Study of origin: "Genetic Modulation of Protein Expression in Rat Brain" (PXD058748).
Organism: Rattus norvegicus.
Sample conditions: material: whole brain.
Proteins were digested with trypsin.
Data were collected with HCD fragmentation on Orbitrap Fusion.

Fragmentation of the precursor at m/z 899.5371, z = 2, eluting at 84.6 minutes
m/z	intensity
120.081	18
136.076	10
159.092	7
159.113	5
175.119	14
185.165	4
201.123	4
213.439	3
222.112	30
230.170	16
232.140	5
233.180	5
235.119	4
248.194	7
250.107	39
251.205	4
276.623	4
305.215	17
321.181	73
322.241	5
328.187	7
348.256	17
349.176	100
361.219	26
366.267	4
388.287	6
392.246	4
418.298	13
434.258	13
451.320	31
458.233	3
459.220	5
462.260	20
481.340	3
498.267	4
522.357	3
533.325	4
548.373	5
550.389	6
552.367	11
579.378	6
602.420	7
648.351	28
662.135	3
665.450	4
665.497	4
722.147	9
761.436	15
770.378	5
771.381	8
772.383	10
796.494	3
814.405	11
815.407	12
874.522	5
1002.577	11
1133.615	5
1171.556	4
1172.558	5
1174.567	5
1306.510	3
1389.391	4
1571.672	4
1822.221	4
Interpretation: (tmtpro)-EVDILQMLTK(tmtpro) - very strong, 99%
Monoisotopic mass: 1797.0567 Da
Precursor mass error: +1.6 ppm
Bond coverage: 9 of 9
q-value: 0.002
Protein: 5'-(N(7)-methylguanosine 5'-triphospho)-[mRNA] hydrolase (Dcp1b, D3ZZJ7)
Location: 158-167
Residues whose order the peaks leave open: none
Explained peaks: 305.215 = intact tag, 434.258 = b1, 451.320 = y1, 533.325 = b2, 552.367 = y2, 648.351 = b3, 665.450 = y3, 761.436 = b4, 796.494 = y4, 874.522 = b5, 1002.577 = b6, 1133.615 = b7